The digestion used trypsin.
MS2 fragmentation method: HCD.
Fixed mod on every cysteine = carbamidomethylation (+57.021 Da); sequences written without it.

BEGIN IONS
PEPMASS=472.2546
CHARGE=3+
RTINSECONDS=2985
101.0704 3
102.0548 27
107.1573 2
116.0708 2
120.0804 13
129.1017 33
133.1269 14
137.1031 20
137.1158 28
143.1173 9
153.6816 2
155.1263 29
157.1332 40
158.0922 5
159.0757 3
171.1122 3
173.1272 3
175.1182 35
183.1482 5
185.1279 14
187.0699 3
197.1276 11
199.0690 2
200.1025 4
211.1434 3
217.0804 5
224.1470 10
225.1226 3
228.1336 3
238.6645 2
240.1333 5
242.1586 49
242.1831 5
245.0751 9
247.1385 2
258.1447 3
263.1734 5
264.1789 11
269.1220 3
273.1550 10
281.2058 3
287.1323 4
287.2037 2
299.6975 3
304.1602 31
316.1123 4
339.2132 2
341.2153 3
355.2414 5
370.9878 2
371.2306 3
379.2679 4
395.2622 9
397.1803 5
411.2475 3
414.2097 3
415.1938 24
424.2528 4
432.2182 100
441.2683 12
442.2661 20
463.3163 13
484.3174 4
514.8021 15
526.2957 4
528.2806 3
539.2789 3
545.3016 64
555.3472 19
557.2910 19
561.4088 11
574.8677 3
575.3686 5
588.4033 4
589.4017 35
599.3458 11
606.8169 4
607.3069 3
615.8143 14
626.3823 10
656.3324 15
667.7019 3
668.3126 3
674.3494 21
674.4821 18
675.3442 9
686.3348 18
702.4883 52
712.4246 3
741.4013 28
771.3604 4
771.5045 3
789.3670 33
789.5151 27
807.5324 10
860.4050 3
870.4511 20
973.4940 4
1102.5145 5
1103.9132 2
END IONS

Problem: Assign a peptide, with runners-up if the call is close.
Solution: ALKELADELQER, 99%

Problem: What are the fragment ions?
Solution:
- Q immonium, 101.0704
- E immonium, 102.0548
- a2, 157.1332
- y1-NH3, 158.0922
- internal AD-CO, 159.0757
- y1, 175.1182
- b2, 185.1279
- internal AD, 187.0699
- internal DE-CO, 217.0804
- internal KE-H2O, 240.1333
- internal LK, 242.1831
- internal DE, 245.0751
- internal KE, 258.1447
- y4²⁺, 273.1550
- y2-NH3, 287.1323
- y2, 304.1602
- internal ADE, 316.1123
- y3-H2O, 414.2097
- y3-NH3, 415.1938
- b4-H2O, 424.2528
- y3, 432.2182
- b4, 442.2661
- y4-NH3, 528.2806
- y4, 545.3016
- b5, 555.3472
- y10-H2O²⁺, 606.8169
- y10-NH3²⁺, 607.3069
- y10²⁺, 615.8143
- b6, 626.3823
- y5-H2O, 656.3324
- y5, 674.3494
- b7, 741.4013
- y6-H2O, 771.3604
- y6, 789.3670
- y7, 860.4050
- b8, 870.4511
- y8, 973.4940

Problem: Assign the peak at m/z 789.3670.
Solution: Ion: y6. m/z: 789.3670. Corresponds to the last 6 residues (DELQER), charge 1+.

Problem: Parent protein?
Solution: E3 ubiquitin-protein ligase TRIM58 (TRIM58, Q8NG06), residues 228 to 239.